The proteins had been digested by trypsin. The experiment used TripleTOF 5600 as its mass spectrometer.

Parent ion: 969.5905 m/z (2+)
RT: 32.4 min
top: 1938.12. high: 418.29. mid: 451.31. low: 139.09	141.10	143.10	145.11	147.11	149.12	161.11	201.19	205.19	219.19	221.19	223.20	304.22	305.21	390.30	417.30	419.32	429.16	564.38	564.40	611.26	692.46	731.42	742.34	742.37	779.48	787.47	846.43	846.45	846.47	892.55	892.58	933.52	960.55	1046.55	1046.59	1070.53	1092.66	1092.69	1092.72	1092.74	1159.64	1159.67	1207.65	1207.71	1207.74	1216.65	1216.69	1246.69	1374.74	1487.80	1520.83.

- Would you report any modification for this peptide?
  Yes, modified as follows: an iTRAQ 8-plex tag on the N-terminus and an iTRAQ 8-plex tag on K12.

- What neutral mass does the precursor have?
  Applying (m/z − 1.00728) × 2 yields 1937.166 Da.

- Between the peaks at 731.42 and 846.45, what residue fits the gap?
  Gap 115.03: aspartate (D), residue mass 115.03.

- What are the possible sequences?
  [iTRAQ8plex]-LPTDDSLLSQIK[iTRAQ8plex] [0.99]

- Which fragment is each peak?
  390.30 -> a1 | 418.29 -> b1 | 429.16 -> PTDD internal | 451.31 -> y1 | 564.40 -> y2 | 692.46 -> y3 | 731.42 -> b4 | 779.48 -> y4 | 846.45 -> b5 | 892.58 -> y5 | 960.55 -> prec-H2O 2+ | 1046.55 -> b7 | 1092.69 -> y7 | 1159.64 -> b8 | 1207.71 -> y8 | 1246.69 -> b9 | 1374.74 -> b10 | 1487.80 -> b11 | 1520.83 -> y11 | 1938.12 -> prec

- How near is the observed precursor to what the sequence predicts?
  Computed m/z 969.5720, giving +19.1 ppm error.

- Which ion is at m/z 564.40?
  mz=564.40; ion=y2; description=the last 2 residues (IK), charge 1+

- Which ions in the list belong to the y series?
  y1, y2, y3, y4, y5, y7, y8 and y11.